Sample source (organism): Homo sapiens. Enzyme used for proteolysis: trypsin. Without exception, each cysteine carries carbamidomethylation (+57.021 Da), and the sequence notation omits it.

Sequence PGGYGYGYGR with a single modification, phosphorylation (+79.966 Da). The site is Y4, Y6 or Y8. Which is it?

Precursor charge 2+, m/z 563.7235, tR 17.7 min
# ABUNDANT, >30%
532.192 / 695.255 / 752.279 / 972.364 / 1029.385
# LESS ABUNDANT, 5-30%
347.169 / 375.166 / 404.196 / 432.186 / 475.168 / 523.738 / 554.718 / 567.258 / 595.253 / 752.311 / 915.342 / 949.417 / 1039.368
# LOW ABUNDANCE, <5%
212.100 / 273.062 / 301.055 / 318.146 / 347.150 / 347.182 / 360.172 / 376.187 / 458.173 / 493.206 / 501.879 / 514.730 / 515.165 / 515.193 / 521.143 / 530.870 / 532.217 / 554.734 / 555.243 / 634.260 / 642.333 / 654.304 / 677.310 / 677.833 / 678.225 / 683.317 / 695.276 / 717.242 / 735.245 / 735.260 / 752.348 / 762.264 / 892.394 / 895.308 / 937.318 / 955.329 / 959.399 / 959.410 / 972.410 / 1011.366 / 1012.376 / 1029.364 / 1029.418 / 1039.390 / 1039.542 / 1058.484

The residue carrying it is Y8: PGGYGYGY(+79.97)GR. Supporting ion data: y3 at 475.168, y4 at 532.192 and b6 at 595.253. Fit: Y8, not Y6. Y8, not Y4, is consistent with y4 at 532.192, y5 at 695.255 and y6 at 752.279.

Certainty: 0.99
Identified fragments: 475.17 = y3; 532.19 = y4; 695.26 = y5; 752.28 = y6; 915.34 = y7; 458.17 = y7²⁺; 972.36 = y8; 1029.39 = y9; 515.19 = y9²⁺; 212.10 = b3; 375.17 = b4; 432.19 = b5; 595.25 = b6; 895.31 = b8; 515.17 = y4-NH3; 678.23 = y5-NH3; 735.25 = y6-NH3; 955.33 = y8-NH3; 634.26 = b7-H2O; 347.17 = a4; 404.20 = a5; 567.26 = a6; 514.73 = parent-H3PO4²⁺; 554.72 = parent-H2O²⁺; 521.14 = GYGY(+79.97) internal